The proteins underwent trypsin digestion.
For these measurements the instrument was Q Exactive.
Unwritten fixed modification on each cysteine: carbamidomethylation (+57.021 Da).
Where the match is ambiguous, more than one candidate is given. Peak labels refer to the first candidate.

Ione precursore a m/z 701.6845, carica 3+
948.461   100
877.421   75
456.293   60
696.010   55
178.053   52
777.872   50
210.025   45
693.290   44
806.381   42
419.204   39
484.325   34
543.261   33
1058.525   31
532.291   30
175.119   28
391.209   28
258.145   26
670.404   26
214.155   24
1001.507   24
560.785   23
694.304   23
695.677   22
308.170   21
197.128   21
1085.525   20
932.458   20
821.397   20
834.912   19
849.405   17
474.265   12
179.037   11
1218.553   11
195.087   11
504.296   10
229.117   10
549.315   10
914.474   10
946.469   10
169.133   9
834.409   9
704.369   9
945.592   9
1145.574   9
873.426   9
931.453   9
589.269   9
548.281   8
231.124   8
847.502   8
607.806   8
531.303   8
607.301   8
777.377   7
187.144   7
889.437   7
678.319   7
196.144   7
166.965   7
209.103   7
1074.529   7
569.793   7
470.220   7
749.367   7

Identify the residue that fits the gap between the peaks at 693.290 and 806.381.
A residue mass of 113.084, that of leucine or isoleucine (L/I), matches the observed gap of 113.091.

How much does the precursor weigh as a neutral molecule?
First m/z − 1.00728, then × 3: 2102.032 Da.

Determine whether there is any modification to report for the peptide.
No, none to report.

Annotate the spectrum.
175.12  y1
693.29  y6
806.38  y7
877.42  y8
948.46  y9
1085.53  y10
543.26  y10²⁺
607.30  y11²⁺
777.87  y14²⁺
834.41  y15²⁺
931.45  y17²⁺
549.32  b5
195.09  y3-NH3²⁺
419.20  b4-NH3
531.30  b5-H2O
532.29  b5-NH3
1001.51  b9-NH3
569.79  b10-NH3²⁺
214.16  a2
695.68  precursor-H2O³⁺
696.01  precursor-NH3³⁺
209.10  int HA
308.17  int LGH
678.32  int PEDKHA
607.81  y11²⁺+i

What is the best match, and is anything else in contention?
QLGHLPEDKHAAISEACAR [almost certain]

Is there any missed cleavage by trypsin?
Yes: after K9 (1 in all).

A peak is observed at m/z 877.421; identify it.
The signal at m/z 877.421 corresponds to y8, namely the last 8 residues (AISEACAR), charge 1+.